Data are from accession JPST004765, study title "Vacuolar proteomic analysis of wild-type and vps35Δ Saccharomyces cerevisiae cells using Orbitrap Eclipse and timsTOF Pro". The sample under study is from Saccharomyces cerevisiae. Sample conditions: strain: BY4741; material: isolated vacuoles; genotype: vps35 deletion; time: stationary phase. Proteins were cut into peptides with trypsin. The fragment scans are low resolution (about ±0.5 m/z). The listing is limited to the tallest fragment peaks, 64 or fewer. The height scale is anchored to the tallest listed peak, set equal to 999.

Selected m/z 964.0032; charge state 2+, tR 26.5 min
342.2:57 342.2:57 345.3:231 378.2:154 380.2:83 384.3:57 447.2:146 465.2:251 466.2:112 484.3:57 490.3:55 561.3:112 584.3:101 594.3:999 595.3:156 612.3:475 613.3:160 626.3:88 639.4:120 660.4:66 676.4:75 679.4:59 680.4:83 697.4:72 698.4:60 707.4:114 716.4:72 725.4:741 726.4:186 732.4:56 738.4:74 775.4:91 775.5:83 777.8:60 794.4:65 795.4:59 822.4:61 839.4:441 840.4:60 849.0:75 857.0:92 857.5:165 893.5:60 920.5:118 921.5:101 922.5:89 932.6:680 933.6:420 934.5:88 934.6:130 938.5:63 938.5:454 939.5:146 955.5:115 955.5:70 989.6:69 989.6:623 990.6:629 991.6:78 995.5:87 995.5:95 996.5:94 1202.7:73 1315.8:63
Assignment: DVYSFLNVGPPVYMVVK (very high)
Modified residues: none | Error: -2.2 ppm | Share of listed intensity explained: 69% | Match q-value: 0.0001 | Species: Saccharomyces cerevisiae | Order taken from the database: D1-V2, Y13-M14, V15-K17
Matched peaks:
342.2 57 ?
342.2 57 ?
345.3 231 y3
378.2 154 b3
380.2 83 ?
384.3 57 ?
447.2 146 b4-18
465.2 251 b4
466.2 112 ?
484.3 57 ?
490.3 55 ?
561.3 112 ?
584.3 101 a5
594.3 999 b5-18
595.3 156 b5-18+i
612.3 475 b5
613.3 160 b5+i
626.3 88 ?
639.4 120 y5
660.4 66 ?
676.4 75 ?
679.4 59 ?
680.4 83 ?
697.4 72 a6
698.4 60 ?
707.4 114 b6-18
716.4 72 ?
725.4 741 b6
726.4 186 b6+i
732.4 56 ?
738.4 74 y6
775.4 91 y14(2+)
775.5 83 ?
777.8 60 ?
794.4 65 ?
795.4 59 ?
822.4 61 b7-17
839.4 441 b7
840.4 60 b7+i
849.0 75 ?
857.0 92 y15(2+)
857.5 165 ?
893.5 60 ?
920.5 118 b8-18
921.5 101 ?
922.5 89 ?
932.6 680 y8
933.6 420 y8+i
934.5 88 ?
934.6 130 ?
938.5 63 ?
938.5 454 b8
939.5 146 b8+i
955.5 115 ?
955.5 70 ?
989.6 69 ?
989.6 623 y9
990.6 629 ?
991.6 78 ?
995.5 87 ?
995.5 95 b9
996.5 94 ?
1202.7 73 y11
1315.8 63 y12